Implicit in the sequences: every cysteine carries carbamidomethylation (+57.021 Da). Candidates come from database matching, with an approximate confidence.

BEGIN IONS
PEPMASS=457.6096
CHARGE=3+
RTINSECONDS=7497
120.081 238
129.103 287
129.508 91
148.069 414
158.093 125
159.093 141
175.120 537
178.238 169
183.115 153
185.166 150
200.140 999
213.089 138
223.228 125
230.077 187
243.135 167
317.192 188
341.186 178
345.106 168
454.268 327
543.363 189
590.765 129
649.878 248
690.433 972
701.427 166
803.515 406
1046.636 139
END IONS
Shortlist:
  NIPDKLFLLAAR (99%)
Modified residues: none
Chemical formula: C64H107N17O16
Monoisotopic mass: 1369.8082 Da
Mass error: -0.9 ppm
Explained intensity: 61%
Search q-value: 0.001
From protein: Malic enzyme (men-1, Q9U296)
Location: 510-521
Protein's organism: Caenorhabditis elegans
Annotated peaks:
- 120.081: Imm-F
- 158.093: y1-NH3
- 175.120: y1
- 200.140: a2
- 213.089: internal-PD
- 317.192: y3
- 454.268: internal-IPDK
- 543.363: y5
- 690.433: y6
- 803.515: y7
- 1046.636: y9

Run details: Sample source (organism): Caenorhabditis elegans. Experimental condition: material: whole body; genotype: wild type; treatment: Pseudomonas lurida MYb11; time: 12 h post L4 (young adult); medium: peptone-free medium plates. Cleavage enzyme: trypsin. Instrument: Orbitrap Fusion Lumos, HCD.